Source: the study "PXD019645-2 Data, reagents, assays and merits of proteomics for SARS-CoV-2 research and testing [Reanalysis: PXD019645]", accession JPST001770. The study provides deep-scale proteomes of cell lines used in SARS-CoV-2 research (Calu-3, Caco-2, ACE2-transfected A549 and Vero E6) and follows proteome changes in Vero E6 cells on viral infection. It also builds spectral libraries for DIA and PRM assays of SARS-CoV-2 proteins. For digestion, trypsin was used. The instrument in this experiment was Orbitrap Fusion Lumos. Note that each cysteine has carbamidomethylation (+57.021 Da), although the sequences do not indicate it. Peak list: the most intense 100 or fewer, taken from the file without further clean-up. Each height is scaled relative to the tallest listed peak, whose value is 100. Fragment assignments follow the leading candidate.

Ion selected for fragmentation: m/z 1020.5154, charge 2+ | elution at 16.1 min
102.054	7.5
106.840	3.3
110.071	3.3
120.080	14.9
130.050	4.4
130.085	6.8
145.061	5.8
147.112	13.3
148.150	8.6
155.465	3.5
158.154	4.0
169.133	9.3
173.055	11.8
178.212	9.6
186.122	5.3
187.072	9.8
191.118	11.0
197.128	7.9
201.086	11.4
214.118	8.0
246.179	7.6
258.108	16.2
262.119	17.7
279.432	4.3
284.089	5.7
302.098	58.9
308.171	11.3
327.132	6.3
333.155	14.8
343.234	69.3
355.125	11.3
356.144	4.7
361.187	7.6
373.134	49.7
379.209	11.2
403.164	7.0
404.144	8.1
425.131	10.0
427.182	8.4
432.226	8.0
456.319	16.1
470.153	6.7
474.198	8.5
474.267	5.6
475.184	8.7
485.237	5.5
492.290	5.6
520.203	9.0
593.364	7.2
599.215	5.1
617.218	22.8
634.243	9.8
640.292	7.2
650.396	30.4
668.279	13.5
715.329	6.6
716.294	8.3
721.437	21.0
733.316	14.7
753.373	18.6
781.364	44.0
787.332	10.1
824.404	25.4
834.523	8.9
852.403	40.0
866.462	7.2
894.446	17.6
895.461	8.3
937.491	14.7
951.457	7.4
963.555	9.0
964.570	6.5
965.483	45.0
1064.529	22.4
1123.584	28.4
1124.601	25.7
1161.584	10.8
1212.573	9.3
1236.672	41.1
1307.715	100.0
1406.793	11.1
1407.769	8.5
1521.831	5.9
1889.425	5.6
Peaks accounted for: 147.11: y_1, 246.18: y_2, 343.23: y_3, 456.32: y_4, 593.36: y_5, 650.40: y_6, 721.44: y_7, 834.52: y_8, 963.56: y_9, 1123.58: y_10, 1236.67: y_11, 1307.72: y_12, 1406.79: y_13, 173.06: b_2, 302.10: b_3, 373.13: b_4, 520.20: b_5, 634.24: b_6, 733.32: b_7, 130.09: y_1-NH3, 284.09: b_3-H2O, 355.13: b_4-H2O, 617.22: b_6-NH3, 716.29: b_7-NH3, 787.33: b_8-NH3, 145.06: a_2, 169.13: int(PV-CO), 186.12: int(NV-CO), 187.07: int(GE), 197.13: int(PV), 201.09: int(EA), 214.12: int(NV), 258.11: int(GEA), 262.12: int(FN), 308.17: int(GHL), 333.16: int(AFN), 361.19: int(FNV), 379.21: int(LAGH), 403.16: int(LCE), 432.23: int(AFNV), 474.20: int(ALCE), 102.05: E immonium, 110.07: H immonium, 120.08: F immonium
Sequences that fit: {"DGEAFNVALCELAGHLPVK": "very strong, 99%"}
PTMs: only the fixed ones | Calculated monoisotopic mass: 2039.0146 Da | Share of listed intensity explained: 62% | Cleavages seen: 17 of 18 | Neutral mass: 2039.016 Da